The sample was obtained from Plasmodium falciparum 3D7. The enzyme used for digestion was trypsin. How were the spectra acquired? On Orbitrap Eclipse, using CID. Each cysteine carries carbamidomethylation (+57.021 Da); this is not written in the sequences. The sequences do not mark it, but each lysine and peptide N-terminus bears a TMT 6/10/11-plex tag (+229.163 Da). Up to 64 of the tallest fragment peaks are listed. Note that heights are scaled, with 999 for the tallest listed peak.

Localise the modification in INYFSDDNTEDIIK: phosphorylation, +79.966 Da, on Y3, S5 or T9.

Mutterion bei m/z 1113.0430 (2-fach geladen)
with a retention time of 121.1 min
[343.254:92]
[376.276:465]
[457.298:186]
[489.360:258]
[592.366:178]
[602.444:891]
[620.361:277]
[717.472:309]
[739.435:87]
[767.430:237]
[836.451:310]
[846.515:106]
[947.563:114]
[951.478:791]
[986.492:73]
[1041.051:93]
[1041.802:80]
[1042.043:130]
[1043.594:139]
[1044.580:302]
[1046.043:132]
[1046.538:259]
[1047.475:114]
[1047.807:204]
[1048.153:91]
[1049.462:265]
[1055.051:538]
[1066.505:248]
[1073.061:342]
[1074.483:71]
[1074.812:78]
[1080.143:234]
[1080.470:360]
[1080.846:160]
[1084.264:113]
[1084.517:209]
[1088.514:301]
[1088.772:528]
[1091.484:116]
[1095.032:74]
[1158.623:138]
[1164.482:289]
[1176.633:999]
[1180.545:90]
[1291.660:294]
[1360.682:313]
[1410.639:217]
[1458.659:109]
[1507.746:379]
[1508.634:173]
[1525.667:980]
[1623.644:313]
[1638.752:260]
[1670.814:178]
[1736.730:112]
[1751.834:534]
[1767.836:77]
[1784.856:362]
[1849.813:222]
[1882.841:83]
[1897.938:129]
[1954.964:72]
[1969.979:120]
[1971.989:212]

Fits S5, not Y3: b_3 at 620.361, b_4 at 767.430 and y_10 at 1458.659. The observation of b_7 at 1164.482, y_8 at 1176.633 and y_9 at 1291.660 is consistent with S5 and inconsistent with T9. The residue carrying it is S5: INYFS[+79.9663]DDNTEDIIK.

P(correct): 99%
Annotated peaks:
ion	m/z
b_1	343.254
y_1	376.276
b_2	457.298
y_2	489.360
a_3	592.366
y_3	602.444
b_3	620.361
y_4	717.472
a_4	739.435
b_4	767.430
b_5-H3PO4	836.451
y_5	846.515
y_6	947.563
b_6-H3PO4	951.478
y_7-H2O	1043.594
y_7-NH3	1044.580
b_6	1049.462
b_7-H3PO4	1066.505
y_8-H2O	1158.623
b_7	1164.482
y_8	1176.633
b_8-H3PO4	1180.545
y_9	1291.660
y_10-H3PO4	1360.682
b_10-H3PO4	1410.639
y_10	1458.659
y_11-H3PO4	1507.746
b_11-H3PO4	1525.667
b_11	1623.644
b_12-H3PO4	1638.752
y_12-H3PO4	1670.814
b_12	1736.730
b_13-H3PO4	1751.834
y_13-H3PO4	1784.856
b_13	1849.813
y_13	1882.841